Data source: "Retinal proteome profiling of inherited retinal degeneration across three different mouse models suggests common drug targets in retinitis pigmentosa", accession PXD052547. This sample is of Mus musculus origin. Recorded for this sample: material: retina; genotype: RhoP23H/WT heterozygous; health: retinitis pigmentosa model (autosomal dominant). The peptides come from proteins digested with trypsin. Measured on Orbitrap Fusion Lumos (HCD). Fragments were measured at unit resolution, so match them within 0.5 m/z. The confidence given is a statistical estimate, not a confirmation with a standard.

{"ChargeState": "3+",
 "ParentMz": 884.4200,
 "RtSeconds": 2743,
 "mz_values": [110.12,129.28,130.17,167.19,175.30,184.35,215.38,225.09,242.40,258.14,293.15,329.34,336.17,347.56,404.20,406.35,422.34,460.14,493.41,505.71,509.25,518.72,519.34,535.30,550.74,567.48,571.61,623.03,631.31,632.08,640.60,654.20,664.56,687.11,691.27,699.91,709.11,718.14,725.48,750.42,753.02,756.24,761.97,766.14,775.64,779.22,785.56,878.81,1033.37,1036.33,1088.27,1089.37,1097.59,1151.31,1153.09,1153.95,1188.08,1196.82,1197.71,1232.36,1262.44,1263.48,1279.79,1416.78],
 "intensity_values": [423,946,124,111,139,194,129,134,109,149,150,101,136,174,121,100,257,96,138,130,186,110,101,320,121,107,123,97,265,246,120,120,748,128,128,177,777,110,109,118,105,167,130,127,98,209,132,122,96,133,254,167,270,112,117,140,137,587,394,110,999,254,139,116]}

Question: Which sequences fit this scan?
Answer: KMSIQEYELIHQDKEDESC[+57.0215]LR - almost certain

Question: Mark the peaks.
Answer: immonium H at 110.12, y1 at 175.30, b3-H2O at 329.34, b8²⁺ at 505.71, y4 at 535.30, y10²⁺ at 640.60, y5 at 664.56, b11²⁺ at 687.11, y11²⁺ at 709.11, precursor-H2O³⁺ at 878.81, y18²⁺ at 1153.09, y19²⁺ at 1196.82, y20²⁺ at 1262.44, y10 at 1279.79, y11 at 1416.78

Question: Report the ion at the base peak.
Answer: Identity of m/z 1262.44: y20²⁺ - the last 20 residues (MSIQEYELIHQDKEDESCLR), charge 2+.

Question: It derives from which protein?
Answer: Phosducin (Pdc, Q9QW08), residues 69 to 89.